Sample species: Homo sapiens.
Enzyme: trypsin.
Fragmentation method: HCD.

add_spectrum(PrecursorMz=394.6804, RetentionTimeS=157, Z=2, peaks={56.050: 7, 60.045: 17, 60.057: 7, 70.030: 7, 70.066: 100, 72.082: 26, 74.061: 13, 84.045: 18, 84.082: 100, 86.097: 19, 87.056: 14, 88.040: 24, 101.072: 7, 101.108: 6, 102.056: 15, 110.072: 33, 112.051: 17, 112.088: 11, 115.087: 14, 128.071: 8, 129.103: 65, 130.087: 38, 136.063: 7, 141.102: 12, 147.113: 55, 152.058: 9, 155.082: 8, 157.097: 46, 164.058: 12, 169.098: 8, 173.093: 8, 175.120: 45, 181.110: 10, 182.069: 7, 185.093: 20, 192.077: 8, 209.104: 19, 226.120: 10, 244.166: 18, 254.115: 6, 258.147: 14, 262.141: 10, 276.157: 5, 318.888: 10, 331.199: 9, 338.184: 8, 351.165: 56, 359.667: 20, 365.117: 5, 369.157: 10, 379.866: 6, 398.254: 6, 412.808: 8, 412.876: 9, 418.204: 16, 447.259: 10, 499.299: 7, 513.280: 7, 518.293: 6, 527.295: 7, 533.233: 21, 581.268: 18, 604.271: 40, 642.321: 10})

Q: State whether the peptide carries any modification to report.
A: Nope.

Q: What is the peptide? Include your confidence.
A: SPADQDR (confidence 0.98)

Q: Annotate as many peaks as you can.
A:
60.045  a1
70.066  imm(P)
84.045  imm(Q-NH3)
88.040  imm(D)
101.072  imm(Q)
112.088  imm(R-NH3)
157.097  a2
175.120  y1
185.093  b2
351.165  y6++
418.204  y3
533.233  y4
604.271  y5

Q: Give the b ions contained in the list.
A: b2.